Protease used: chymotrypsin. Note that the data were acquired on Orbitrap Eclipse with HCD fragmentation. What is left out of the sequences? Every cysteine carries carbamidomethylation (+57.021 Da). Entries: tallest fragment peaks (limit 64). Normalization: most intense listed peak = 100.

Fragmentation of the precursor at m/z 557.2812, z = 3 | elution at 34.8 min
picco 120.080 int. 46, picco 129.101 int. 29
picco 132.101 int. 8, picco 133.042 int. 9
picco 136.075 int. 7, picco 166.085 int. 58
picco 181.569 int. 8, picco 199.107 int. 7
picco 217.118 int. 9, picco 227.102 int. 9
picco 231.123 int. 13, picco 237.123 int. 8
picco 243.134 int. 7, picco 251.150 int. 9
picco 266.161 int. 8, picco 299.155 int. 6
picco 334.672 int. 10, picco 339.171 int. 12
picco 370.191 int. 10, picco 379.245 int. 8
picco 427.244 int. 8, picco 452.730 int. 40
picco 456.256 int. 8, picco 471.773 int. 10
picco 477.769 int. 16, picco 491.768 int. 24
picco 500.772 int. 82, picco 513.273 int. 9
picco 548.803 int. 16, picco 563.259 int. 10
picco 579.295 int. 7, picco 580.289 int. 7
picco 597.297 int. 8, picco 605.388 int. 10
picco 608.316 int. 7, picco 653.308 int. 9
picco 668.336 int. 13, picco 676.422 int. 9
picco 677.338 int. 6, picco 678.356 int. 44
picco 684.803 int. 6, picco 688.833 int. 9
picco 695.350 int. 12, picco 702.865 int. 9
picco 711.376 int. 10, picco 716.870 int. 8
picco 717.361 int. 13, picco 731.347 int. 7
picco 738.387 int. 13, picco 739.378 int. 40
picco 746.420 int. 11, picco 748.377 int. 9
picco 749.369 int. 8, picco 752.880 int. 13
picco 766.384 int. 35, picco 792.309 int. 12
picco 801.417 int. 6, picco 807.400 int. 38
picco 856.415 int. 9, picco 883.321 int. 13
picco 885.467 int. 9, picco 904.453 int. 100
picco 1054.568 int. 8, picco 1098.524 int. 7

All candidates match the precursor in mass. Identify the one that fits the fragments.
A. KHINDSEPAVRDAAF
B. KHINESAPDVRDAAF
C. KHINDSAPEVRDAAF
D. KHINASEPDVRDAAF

C, which is KHINDSAPEVRDAAF.

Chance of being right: 0.99
Explained peaks:
166.085,y(1)+
237.123,y(2)+
579.295,y(5)+
678.356,y(6)+
807.400,y(7)+
904.453,y(8)+
452.730,y(8)++
266.161,b(2)+
379.245,b(3)+
608.316,b(5)+
695.350,b(6)+
766.384,b(7)+
717.361,b(13)++
752.880,b(14)++
677.338,b(6)-H2O+
339.171,b(6)-H2O++
748.377,b(7)-H2O+
738.387,a(7)+
199.107,int(PE-CO)
227.102,int(PE)
251.150,int(HI)
597.297,int(PEVRD)
668.336,int(PEVRDA)
120.080,imm(F)